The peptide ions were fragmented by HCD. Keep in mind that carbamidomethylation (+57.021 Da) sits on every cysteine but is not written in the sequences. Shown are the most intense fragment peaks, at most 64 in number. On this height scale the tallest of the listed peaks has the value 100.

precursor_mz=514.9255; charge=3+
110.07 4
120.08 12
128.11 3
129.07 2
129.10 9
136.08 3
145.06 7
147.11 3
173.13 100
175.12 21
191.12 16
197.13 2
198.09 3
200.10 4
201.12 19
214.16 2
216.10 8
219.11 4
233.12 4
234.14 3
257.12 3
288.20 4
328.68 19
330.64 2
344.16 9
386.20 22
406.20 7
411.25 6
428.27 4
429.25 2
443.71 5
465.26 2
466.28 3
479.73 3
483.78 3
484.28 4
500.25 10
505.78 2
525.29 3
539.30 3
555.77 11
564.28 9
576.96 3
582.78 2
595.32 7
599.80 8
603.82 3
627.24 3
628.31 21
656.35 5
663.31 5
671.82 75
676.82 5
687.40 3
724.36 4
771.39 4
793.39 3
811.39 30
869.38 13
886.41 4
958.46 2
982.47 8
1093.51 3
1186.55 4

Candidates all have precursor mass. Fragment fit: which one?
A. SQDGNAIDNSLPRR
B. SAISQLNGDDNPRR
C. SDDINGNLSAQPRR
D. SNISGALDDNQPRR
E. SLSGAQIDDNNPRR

E, i.e. SLSGAQIDDNNPRR. Number of matched b and y ions: 3 for A, 4 for B, 2 for C, 2 for D and 14 for E.

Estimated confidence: confident, 99%
Peaks accounted for: 173.13 (a2); 671.82 (y12 2+); 386.20 (y6 2+); 175.12 (y1); 628.31 (y11 2+); 201.12 (b2); 328.68 (y5 2+); 555.77 (y9-NH3 2+); 500.25 (y8 2+); 564.28 (y9 2+); 344.16 (int(SGAQ)); 216.10 (int(SGA)); 599.80 (y10 2+); 982.47 (y8-NH3); 145.06 (int(SG)); 411.25 (y3-NH3); 656.35 (y5); 443.71 (y7 2+); 663.31 (y12-NH3 2+); 200.10 (int(AQ)); 886.41 (y7); 771.39 (y6); 428.27 (y3); 257.12 (int(GAQ)); 198.09 (int(SGA-H2O)); 525.29 (y4-NH3); 129.07 (int(GA))